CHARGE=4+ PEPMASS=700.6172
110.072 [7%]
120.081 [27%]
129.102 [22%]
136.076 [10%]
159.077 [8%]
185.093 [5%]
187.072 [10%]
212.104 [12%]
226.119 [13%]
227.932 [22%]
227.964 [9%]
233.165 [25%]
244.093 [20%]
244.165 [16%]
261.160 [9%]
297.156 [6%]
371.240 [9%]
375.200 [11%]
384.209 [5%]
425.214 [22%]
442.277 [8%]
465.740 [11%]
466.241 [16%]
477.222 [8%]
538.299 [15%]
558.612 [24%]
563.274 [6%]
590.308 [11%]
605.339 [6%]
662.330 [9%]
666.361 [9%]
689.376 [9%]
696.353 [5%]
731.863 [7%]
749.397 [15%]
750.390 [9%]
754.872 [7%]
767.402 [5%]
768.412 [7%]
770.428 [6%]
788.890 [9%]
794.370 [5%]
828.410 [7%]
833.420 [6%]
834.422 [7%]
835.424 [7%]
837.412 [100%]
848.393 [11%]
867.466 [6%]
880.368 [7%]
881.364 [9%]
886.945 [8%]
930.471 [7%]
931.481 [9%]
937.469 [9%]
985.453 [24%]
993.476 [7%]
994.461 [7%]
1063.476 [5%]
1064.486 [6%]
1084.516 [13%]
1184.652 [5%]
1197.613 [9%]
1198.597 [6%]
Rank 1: LFPQAQIQTVPNAGHLVHADRPQDF
Confidence: high, 99%
Alternative assignments: none in contention
Chemical formula: C126H191N37O36; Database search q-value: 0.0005; Neutral mass: 2798.440 Da
Peak assignments:
| m/z | ion |
|---|---|
| 837.412 | y15++ |
| 120.081 | Imm-F |
| 233.165 | a2 |
| 558.612 | y15+++ |
| 985.453 | y8 |
| 425.214 | internal PQAQ |
| 244.093 | internal QD |
| 538.299 | internal PQAQI |
| 226.119 | internal PQ |
| 1084.516 | y9 |
| 212.104 | internal PN |
| 848.393 | y7 |
| 590.308 | y10-H2O++ |
| 187.072 | internal AD |
| 788.890 | y14++ |
| 666.361 | internal PQAQIQ |
| 261.160 | b2 |
| 662.330 | y5 |
| 1197.613 | y10 |
| 937.469 | y17++ |
| 159.077 | internal AD-CO |
| 477.222 | internal PNAGH |
| 886.945 | y16++ |
| 828.410 | y15-H2O++ |
| 731.863 | y13++ |
| 110.072 | Imm-H |
| 297.156 | internal PQA |
| 696.353 | y12++ |

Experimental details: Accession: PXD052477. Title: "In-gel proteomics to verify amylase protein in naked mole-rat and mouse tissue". Species in the dataset: Mus musculus and Heterocephalus glaber. Sample conditions: extract: in-gel tryptic digest. Protease used: trypsin. Precursors were fragmented using HCD; instrument: Orbitrap Exploris 480.